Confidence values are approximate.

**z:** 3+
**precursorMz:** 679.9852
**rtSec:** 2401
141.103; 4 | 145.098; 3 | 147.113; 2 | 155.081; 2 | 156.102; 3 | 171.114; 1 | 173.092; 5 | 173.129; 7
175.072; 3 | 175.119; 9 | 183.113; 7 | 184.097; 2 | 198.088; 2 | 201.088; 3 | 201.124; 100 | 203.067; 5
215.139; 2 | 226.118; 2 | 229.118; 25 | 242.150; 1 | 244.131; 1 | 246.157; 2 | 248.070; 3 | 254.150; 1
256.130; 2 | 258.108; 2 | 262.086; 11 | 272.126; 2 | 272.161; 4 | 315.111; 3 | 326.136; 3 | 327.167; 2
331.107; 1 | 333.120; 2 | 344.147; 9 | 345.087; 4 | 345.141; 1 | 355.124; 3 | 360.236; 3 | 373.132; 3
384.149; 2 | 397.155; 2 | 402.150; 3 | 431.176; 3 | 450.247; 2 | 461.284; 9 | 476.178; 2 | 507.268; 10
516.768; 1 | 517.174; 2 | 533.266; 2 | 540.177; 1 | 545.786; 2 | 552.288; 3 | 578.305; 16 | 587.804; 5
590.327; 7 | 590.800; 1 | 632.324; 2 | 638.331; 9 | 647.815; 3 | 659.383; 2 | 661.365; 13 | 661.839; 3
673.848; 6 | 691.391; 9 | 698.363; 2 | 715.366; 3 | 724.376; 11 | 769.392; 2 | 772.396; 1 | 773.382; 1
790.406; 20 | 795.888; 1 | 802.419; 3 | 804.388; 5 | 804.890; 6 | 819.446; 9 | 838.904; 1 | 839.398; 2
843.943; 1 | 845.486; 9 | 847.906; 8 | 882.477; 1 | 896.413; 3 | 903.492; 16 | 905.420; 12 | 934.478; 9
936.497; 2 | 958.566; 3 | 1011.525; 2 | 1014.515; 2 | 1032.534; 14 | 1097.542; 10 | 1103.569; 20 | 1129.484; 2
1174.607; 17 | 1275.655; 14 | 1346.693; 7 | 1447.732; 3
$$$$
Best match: DLDSC[+57.0215]TATAAEIEAETGRK 99%
Modifications: carbamidomethylation on C5; Elemental formula: C81H136N24O35S; Calculated mass: 2036.9321 Da; Share of listed intensity explained: 69%; Bond coverage: 16 of 18; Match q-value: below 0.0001; Source protein: 3-oxoacyl-[acyl-carrier protein] reductase (FRAAL3560, Q0RJV7); Location: 45-63; Species: Frankia alni; Neutral mass: 2036.934 Da; Order not shown by the fragments: D1-L2, G17-R18
Peaks accounted for: 145.098 (internal TA-CO) | 147.113 (y1) | 155.081 (internal TA-H2O) | 173.092 (internal TA) | 175.072 (internal DS-CO) | 201.088 (internal AE) | 201.124 (a2) | 203.067 (internal DS) | 226.118 (internal ATA-H2O) | 229.118 (b2) | 244.131 (internal ATA) | 248.070 (internal SC[+57.0215]) | 262.086 (internal C[+57.0215]T) | 272.126 (internal AAE) | 315.111 (internal C[+57.0215]TA-H2O) | 326.136 (b3-H2O) | 333.120 (internal C[+57.0215]TA) | 344.147 (b3) | 360.236 (y3) | 431.176 (b4) | 461.284 (y4) | 476.178 (internal LDSC[+57.0215]) | 516.768 (y9++) | 552.288 (y10++) | 587.804 (y11++) | 590.327 (y5) | 638.331 (y12++) | 661.365 (y6) | 673.848 (y13++) | 715.366 (y14-H2O++) | 724.376 (y14++) | 772.396 (y7-H2O) | 773.382 (y7-NH3) | 790.406 (y7) | 804.388 (y15++) | 804.890 (y15++ iso1) | 838.904 (y16-H2O++) | 839.398 (y16-NH3++) | 847.906 (y16++) | 896.413 (y17-H2O++) | 903.492 (y8) | 905.420 (y17++) | 1014.515 (y9-H2O) | 1032.534 (y9) | 1103.569 (y10) | 1174.607 (y11) | 1275.655 (y12) | 1346.693 (y13) | 1447.732 (y14)

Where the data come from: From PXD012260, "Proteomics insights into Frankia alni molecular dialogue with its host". Origin (species): Frankia alni ACN14a. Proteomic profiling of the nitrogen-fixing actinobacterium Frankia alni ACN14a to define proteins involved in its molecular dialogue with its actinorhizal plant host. Conditions of this sample: strain: ACN14a. Proteolysis: trypsin. Instrument of acquisition: Q Exactive.